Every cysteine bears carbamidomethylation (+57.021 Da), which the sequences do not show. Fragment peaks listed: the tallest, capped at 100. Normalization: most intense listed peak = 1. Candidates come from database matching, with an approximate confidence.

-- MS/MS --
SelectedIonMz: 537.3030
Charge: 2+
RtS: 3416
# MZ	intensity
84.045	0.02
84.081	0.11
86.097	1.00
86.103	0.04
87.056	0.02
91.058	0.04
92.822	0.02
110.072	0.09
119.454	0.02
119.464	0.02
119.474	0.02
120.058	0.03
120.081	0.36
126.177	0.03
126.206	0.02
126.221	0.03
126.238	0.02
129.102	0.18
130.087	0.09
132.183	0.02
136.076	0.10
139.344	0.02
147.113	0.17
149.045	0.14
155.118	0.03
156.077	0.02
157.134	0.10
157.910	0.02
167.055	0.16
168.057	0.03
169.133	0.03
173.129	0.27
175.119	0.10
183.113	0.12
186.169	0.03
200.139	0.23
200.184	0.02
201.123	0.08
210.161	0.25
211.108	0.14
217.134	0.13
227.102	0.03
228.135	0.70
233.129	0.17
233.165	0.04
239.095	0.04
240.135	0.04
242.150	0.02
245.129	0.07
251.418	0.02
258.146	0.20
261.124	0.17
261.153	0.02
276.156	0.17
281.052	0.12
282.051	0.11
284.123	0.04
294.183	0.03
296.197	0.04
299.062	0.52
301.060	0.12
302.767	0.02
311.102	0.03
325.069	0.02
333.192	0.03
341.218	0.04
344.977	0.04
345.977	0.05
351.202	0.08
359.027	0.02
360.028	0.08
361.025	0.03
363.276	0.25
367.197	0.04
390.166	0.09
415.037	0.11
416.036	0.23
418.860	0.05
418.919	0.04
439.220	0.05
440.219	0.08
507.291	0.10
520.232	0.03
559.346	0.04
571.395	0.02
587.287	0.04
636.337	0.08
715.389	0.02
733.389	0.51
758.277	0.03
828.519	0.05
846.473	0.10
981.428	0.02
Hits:
1. LNLPEGVGFK (prob. 99%)
Modified residues: none | Elemental formula: C50H80N12O14 | Calculated monoisotopic mass: 1072.5917 Da | Explained intensity: 43% | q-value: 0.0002 | Protein: Peptidylglycine alpha-hydroxylating monooxygenase (Phm, O01404) | Position in protein: 148-157 | Neutral mass: 1072.591 Da | Order not shown by the fragments: L1-N2, G6-V7
Labelled peaks: 84.045 (Imm-E-H2O); 84.081 (Imm-K-NH3); 86.097 (Imm-L/I); 87.056 (Imm-N); 120.081 (Imm-F); 129.102 (y1-H2O); 130.087 (y1-NH3); 147.113 (y1); 200.139 (a2); 211.108 (b2-NH3); 228.135 (b2); 284.123 (internal-PEG); 294.183 (y2); 333.192 (y3-H2O); 341.218 (b3); 351.202 (y3); 367.197 (y7^2); 507.291 (y5); 587.287 (internal-PEGVGF); 636.337 (y6); 733.389 (y7); 846.473 (y8)

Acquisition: Sample species: Drosophila melanogaster. Experimental condition: material: flight muscle. Proteins were cut into peptides with trypsin. Spectra from Q Exactive HF, fragmentation method HCD.